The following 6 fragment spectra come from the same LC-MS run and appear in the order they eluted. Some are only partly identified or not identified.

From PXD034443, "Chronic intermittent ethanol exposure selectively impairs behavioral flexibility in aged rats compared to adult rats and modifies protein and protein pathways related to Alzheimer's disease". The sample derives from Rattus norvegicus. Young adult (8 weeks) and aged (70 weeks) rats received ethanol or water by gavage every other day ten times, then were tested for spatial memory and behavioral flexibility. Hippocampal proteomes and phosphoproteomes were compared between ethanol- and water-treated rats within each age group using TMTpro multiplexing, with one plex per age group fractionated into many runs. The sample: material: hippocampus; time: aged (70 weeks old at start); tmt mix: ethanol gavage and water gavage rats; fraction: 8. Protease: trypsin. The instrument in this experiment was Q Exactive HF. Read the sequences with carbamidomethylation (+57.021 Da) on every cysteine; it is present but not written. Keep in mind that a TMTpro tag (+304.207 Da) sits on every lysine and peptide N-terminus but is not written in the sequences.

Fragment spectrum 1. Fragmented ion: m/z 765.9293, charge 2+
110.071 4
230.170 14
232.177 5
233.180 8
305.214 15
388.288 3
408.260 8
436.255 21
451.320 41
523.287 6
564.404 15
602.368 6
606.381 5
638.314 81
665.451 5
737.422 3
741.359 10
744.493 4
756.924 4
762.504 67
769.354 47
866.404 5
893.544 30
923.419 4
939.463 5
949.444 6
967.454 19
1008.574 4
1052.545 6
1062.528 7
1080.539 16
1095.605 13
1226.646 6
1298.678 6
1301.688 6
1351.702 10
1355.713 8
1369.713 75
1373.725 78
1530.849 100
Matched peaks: nothing assigned
Top candidate: unknown

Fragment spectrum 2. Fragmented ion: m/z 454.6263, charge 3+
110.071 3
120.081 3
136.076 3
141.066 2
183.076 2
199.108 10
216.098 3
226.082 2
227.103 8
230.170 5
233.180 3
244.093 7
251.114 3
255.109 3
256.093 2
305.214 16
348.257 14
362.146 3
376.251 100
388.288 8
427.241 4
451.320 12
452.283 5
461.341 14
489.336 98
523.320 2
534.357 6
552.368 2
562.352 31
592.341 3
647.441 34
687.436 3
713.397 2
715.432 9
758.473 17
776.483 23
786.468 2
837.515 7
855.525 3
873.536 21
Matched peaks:
- 451.32: y1
- 776.48: y4
- 873.54: y5
- 376.25: b1
- 489.34: b2
- 758.47: y4-H2O
- 855.53: y5-H2O
- 348.26: a1
- 461.34: a2
- 305.21: whole tag
Top candidate: ALPPDLK
Probability correct: 0.30
Alternative assignments: ALPPDIK 0.30; something else 0.40
The sequence fits with Ile and with Leu.

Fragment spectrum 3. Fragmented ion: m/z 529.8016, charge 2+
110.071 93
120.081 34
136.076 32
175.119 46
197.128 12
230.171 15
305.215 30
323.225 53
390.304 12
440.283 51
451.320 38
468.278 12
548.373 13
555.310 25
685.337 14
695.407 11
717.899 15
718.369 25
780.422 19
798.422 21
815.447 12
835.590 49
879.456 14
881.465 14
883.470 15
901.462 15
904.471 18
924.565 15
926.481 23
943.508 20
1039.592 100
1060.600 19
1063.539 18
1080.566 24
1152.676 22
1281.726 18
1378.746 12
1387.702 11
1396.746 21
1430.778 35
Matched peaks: nothing assigned
Top candidate: unknown

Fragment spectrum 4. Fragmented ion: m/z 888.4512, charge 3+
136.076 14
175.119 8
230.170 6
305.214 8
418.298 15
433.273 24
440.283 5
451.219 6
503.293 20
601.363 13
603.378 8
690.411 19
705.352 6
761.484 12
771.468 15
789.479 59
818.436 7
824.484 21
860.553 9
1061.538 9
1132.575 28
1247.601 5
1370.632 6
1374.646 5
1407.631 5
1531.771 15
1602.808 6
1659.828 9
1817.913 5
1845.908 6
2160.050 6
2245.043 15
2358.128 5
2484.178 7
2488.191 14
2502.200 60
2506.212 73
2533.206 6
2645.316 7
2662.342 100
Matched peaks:
- 175.12: y1
- 503.29: y4
- 818.44: y7
- 1845.91: b14
- 1817.91: a14
- 305.21: whole tag
Top candidate: CAQFHPSEDLVVSASLDQTVR
Probability correct: 0.55
Alternative assignments: LPCNHIFHTSCLRSWFQR 0.10; something else 0.35
Another sequence also explains some of the peaks.

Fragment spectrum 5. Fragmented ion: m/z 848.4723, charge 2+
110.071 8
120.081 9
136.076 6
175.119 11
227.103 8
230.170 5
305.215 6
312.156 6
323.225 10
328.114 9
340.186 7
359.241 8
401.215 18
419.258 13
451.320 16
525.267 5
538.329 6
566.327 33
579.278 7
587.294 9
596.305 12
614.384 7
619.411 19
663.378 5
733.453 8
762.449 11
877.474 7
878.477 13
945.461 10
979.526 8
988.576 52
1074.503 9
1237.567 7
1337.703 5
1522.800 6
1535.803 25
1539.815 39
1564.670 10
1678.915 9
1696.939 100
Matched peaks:
- 175.12: y1
- 359.24: y3
- 419.26: b1
- 1337.70: b10
- 120.08: immonium F
- 305.22: whole tag
Top candidate: NNTSALGFLDIAR
Probability correct: 0.50
Alternative assignments: something else 0.50
Probable co-eluting peptide: NFPVDTPDDYETQQWPER [z=3] - y3 401.22, b2 566.33, y4 587.29, b3 663.38, b4 762.45, b5 877.47

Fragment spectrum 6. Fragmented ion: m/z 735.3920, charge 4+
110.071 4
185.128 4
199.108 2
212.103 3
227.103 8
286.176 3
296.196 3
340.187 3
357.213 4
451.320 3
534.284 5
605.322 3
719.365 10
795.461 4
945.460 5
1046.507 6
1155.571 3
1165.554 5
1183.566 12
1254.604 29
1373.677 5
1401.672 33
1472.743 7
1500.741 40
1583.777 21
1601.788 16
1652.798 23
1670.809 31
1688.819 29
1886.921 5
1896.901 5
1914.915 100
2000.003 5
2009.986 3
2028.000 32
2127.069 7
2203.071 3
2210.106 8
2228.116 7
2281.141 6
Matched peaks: nothing assigned
Top candidate: not identified